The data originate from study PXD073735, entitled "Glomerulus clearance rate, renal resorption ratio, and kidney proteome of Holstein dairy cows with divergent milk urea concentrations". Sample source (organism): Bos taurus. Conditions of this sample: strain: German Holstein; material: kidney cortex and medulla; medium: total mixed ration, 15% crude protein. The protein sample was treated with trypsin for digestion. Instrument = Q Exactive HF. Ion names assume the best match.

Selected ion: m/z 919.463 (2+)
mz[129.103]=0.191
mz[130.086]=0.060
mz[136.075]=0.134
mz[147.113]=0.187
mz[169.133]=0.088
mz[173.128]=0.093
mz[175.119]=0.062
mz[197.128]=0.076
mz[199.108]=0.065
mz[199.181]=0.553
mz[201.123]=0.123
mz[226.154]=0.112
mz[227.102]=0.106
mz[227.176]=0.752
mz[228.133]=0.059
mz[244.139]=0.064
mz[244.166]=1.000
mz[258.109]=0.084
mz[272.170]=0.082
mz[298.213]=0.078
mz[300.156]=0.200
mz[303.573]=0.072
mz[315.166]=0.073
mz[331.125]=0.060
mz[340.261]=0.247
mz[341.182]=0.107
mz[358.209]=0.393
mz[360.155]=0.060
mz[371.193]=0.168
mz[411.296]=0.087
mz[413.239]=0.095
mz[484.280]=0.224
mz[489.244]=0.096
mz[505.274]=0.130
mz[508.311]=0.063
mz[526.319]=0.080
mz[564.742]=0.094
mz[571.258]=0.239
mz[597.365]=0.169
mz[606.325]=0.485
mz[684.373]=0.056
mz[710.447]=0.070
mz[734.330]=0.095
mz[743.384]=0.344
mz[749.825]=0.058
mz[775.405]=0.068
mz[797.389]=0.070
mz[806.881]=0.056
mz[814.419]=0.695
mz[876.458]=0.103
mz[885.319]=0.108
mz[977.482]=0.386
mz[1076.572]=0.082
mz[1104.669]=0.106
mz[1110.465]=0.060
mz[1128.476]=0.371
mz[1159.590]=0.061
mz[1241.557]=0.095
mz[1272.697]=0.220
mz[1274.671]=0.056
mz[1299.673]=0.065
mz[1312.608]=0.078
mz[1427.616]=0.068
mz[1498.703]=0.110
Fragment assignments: [(147.11, "y1 +K"), (244.17, "y2 +P"), (358.21, "y3 +N"), (505.27, "y4 +F"), (606.33, "y5 +T"), (743.38, "y6 +H"), (814.42, "y7 +A"), (977.48, "y8 +Y"), (489.24, "y8^2"), (1128.48, "y9 +C[+47.9847]"), (564.74, "y9^2"), (1241.56, "y10 +L"), (1312.61, "y11 +A"), (1427.62, "y12 +D"), (227.18, "b2 +LI"), (340.26, "b3 +L"), (411.30, "b4 +A"), (526.32, "b5 +D"), (597.37, "b6 +A"), (710.45, "b7 +L"), (129.10, "y1-H2O"), (130.09, "y1-NH3"), (226.15, "y2-H2O"), (341.18, "y3-NH3"), (797.39, "y7-NH3"), (1110.47, "y9-H2O"), (508.31, "b5-H2O"), (199.18, "a2"), (258.11, "int. ADA"), (298.21, "int. ILA"), (300.16, "int. LAD"), (371.19, "int. LADA"), (413.24, "int. ILAD"), (136.08, "imm(Y)")]
What it could be:
- LILADALC[+47.9847]YAHTFNPK - 90%
Calculated mass: 1836.9080 Da; Species: Bos taurus; Measured neutral mass: 1836.911 Da